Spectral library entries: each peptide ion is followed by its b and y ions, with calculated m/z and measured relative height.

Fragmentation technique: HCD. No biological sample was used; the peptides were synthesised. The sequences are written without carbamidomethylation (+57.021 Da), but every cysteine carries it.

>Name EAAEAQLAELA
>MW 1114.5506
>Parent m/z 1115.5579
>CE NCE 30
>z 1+
No.,mass,norm. int.,assignment
1,201.087,67,b(2)
2,272.124,100,b(3)
3,401.167,57,b(4)
4,472.204,59,b(5)
5,600.262,55,b(6)
6,713.346,85,b(7)
7,784.384,51,b(8)
8,913.426,34,b(9)

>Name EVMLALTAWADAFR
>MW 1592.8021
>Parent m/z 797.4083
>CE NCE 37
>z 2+
No.,mass,norm. int.,assignment
1,175.119,29,y(1)
2,229.118,87,b(2)
3,322.187,6,y(2)
4,360.159,42,b(3)
5,393.224,83,y(3)
6,473.243,11,b(4)
7,508.251,16,y(4)
8,544.280,8,b(5)
9,579.289,22,y(5)
10,765.368,50,y(6)
11,836.405,57,y(7)
12,937.453,100,y(8)
13,1050.537,79,y(9)
14,1121.574,83,y(10)
15,1234.658,29,y(11)
16,1365.698,15,y(12)

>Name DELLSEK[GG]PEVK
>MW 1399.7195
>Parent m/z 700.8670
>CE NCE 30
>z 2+
No.,mass,norm. int.,assignment
1,147.113,7,y(1)
2,245.077,83,b(2)
3,246.181,10,y(2)
4,358.161,56,b(3)
5,375.224,2,y(3)
6,422.232,1,y(6)^2
7,465.748,5,y(7)^2
8,471.245,6,b(4)
9,472.277,48,y(4)
10,522.290,6,y(8)^2
11,558.277,3,b(5)
12,578.832,6,y(9)^2
13,714.414,20,y(5)
14,843.457,18,y(6)
15,929.457,3,b(7)
16,930.489,100,y(7)
17,1043.573,42,y(8)
18,1156.657,7,y(9)

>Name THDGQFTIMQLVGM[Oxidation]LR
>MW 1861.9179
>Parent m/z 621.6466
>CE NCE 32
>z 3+
No.,mass,norm. int.,assignment
1,175.119,54,y(1)
2,239.114,12,b(2)
3,288.203,23,y(2)
4,296.168,13,y(5)^2
5,394.172,16,b(7)^2
6,482.259,6,y(8)^2
7,492.260,78,y(4)
8,539.221,21,b(5)
9,591.328,100,y(5)
10,686.289,19,b(6)
11,704.412,61,y(6)
12,787.337,35,b(7)
13,832.471,41,y(7)
14,900.421,50,b(8)
15,963.511,22,y(8)
16,1031.462,13,b(9)
17,1159.520,17,b(10)

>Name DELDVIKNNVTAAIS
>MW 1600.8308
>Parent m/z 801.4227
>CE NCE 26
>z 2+
No.,mass,norm. int.,assignment
1,219.134,49,y(2)
2,245.077,28,b(2)
3,290.171,11,y(3)
4,358.161,15,b(3)
5,361.208,5,y(4)
6,462.256,8,y(5)
7,473.188,31,b(4)
8,521.264,15,b(9)^2
9,570.798,33,b(10)^2
10,572.256,48,b(5)
11,621.322,52,b(11)^2
12,656.841,72,b(12)^2
13,685.340,33,b(6)
14,692.359,100,b(13)^2
15,748.901,7,b(14)^2
16,917.505,13,y(9)
17,927.478,3,b(8)
18,1030.589,11,y(10)
19,1041.521,11,b(9)
20,1129.658,3,y(11)
21,1140.589,26,b(10)
22,1241.637,8,b(11)
23,1244.684,3,y(12)
24,1312.674,11,b(12)
25,1383.711,44,b(13)

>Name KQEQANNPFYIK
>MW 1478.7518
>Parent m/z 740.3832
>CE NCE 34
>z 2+
No.,mass,norm. int.,assignment
1,147.113,67,y(1)
2,257.161,21,b(2)
3,260.197,46,y(2)
4,350.175,1,b(6)^2
5,386.203,10,b(3)
6,407.196,51,b(7)^2
7,423.260,40,y(3)
8,455.723,14,b(8)^2
9,514.262,6,b(4)
10,529.257,2,b(9)^2
11,570.329,10,y(4)
12,585.299,9,b(5)
13,667.381,72,y(5)
14,676.336,2,y(11)^2
15,699.342,15,b(6)
16,781.424,12,y(6)
17,813.385,100,b(7)
18,895.467,14,y(7)
19,966.504,28,y(8)
20,1057.506,32,b(9)
21,1094.563,12,y(9)
22,1220.569,19,b(10)
23,1223.605,37,y(10)
24,1333.654,6,b(11)
25,1351.664,11,y(11)